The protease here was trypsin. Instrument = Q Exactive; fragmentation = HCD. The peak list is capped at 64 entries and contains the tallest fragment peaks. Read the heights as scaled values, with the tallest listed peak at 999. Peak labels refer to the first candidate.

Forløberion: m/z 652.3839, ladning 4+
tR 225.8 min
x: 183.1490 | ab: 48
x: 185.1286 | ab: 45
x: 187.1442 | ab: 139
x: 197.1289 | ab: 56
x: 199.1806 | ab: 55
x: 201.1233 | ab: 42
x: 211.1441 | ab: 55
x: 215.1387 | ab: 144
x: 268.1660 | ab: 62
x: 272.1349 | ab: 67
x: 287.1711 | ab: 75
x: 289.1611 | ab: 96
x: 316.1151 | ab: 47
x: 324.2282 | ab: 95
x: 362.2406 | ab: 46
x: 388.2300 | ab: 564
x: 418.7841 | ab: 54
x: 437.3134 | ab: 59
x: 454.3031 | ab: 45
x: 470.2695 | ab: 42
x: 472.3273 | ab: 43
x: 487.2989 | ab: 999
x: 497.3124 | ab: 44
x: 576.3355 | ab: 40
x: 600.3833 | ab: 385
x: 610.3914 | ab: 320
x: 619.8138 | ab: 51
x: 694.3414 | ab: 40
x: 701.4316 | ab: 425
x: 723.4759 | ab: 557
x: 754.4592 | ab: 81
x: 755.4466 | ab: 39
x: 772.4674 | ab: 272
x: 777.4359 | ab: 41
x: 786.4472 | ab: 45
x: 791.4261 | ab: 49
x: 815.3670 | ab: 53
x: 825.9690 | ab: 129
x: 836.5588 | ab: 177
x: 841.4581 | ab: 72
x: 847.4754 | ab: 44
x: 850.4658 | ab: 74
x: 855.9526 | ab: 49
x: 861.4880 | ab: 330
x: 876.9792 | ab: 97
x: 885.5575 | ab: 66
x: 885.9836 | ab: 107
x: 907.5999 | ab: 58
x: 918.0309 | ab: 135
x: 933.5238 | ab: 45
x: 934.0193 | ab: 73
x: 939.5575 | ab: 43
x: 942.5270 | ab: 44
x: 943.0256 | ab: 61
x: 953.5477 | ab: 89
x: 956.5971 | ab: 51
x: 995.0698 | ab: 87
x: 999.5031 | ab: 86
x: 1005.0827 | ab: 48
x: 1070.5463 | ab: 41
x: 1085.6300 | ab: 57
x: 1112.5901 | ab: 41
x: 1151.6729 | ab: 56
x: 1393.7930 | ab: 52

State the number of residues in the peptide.
24 residues.

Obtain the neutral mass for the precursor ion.
Take the m/z, subtract 1.00728, multiply what remains by 4, and you get 2605.506 Da.

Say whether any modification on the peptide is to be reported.
No, there is none to report.

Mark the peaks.
289.1611 is y2 | 388.2300 is y3 | 487.2989 is y4 | 600.3833 is y5 | 701.4316 is y6 | 772.4674 is y7 | 885.5575 is y8 | 956.5971 is y9 | 1085.6300 is y10 | 850.4658 is y15^2 | 885.9836 is y16^2 | 942.5270 is y17^2 | 287.1711 is b3 | 497.3124 is b5 | 610.3914 is b6 | 723.4759 is b7 | 362.2406 is b7^2 | 836.5588 is b8 | 418.7841 is b8^2 | 907.5999 is b9 | 454.3031 is b9^2 | 1151.6729 is b11 | 576.3355 is b11^2 | 1393.7930 is b13 | 825.9690 is b15^2 | 861.4880 is b16^2 | 918.0309 is b17^2 | 953.5477 is b18^2 | 272.1349 is y2-17 | 470.2695 is y4-17 | 754.4592 is y7-18 | 755.4466 is y7-17 | 939.5575 is y9-17 | 777.4359 is y14-17^2 | 841.4581 is y15-18^2 | 876.9792 is y16-18^2 | 933.5238 is y17-18^2 | 934.0193 is y17-17^2 | 995.0698 is b19-18^2 | 183.1490 is internal-PL-28 | 185.1286 is internal-IA | 187.1442 is internal-TL-28 | 197.1289 is internal-TL-18 | 211.1441 is internal-PL | 215.1387 is internal-TL | 316.1151 is internal-AED | 324.2282 is internal-PLL | 437.3134 is internal-PLLI | 943.0256 is y17^2 isotope

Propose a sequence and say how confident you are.
TGKPLLIIAEDIEKEALATLVVNR
How sure: 99%